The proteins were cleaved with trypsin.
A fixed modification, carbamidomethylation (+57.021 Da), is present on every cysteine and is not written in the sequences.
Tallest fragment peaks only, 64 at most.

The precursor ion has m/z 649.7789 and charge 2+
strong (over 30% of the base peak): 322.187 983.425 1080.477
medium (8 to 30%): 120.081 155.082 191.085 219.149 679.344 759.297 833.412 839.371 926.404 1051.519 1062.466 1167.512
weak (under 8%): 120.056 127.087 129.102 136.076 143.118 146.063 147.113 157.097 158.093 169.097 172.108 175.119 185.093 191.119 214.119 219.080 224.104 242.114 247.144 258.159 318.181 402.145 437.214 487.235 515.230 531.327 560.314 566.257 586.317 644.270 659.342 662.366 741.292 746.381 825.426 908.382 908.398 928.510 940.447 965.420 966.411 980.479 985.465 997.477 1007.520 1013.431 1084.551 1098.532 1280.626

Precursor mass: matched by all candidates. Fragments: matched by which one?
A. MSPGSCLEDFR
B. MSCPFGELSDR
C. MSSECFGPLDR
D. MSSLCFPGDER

Choice A (MSPGSCLEDFR). In terms of matched b and y ions, the counts are 11 for A, 4 for B, 4 for C and 4 for D.

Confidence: firm, 99%
Fragment annotation:
175.119: y1
322.187: y2
437.214: y3
566.257: y4
679.344: y5
839.371: y6
926.404: y7
983.425: y8
1080.477: y9
1167.512: y10
219.080: b2
158.093: y1-NH3
908.398: y7-H2O
965.420: y8-H2O
1062.466: y9-H2O
191.085: a2
127.087: int PG-CO
155.082: int PG
157.097: int SP-CO
185.093: int SP
224.104: int SPG-H2O
242.114: int SPG
402.145: int PGSC
515.230: int PGSCL
644.270: int PGSCLE
120.081: Imm-F